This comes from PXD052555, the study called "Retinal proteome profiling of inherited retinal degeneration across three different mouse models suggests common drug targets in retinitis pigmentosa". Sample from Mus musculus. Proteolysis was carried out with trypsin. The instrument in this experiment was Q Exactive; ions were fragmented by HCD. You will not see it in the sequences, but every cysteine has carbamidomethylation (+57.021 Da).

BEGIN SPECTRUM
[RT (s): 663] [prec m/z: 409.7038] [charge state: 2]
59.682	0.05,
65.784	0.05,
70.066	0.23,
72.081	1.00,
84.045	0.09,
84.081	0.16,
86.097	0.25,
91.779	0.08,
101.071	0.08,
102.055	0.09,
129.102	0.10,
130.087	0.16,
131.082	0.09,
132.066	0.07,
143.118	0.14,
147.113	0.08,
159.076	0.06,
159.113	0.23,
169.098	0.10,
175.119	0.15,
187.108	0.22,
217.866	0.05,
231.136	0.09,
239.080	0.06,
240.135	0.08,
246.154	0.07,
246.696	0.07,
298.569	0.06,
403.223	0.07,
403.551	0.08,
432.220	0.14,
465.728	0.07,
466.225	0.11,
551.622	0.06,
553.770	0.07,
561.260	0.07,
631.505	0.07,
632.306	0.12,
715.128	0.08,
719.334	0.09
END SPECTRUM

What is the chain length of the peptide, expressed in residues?
Residue count: 8.

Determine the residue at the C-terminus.
It is arginine (R).

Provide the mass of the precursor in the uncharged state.
Neutral mass: 817.393 Da; formula: (m/z − 1.00728) × 2.

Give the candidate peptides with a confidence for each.
1) VSAEGEAR (very strong, 99%)

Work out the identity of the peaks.
175.119 is y1, 246.154 is y2, 432.220 is y4, 561.260 is y5, 632.306 is y6, 719.334 is y7, 187.108 is b2, 169.098 is b2-H2O, 240.135 is b3-H2O, 159.113 is a2, 131.082 is int. SA-CO, 159.076 is int. SA, 72.081 is V immonium, 84.045 is E-H2O immonium, 102.055 is E immonium

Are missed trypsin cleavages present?
Zero.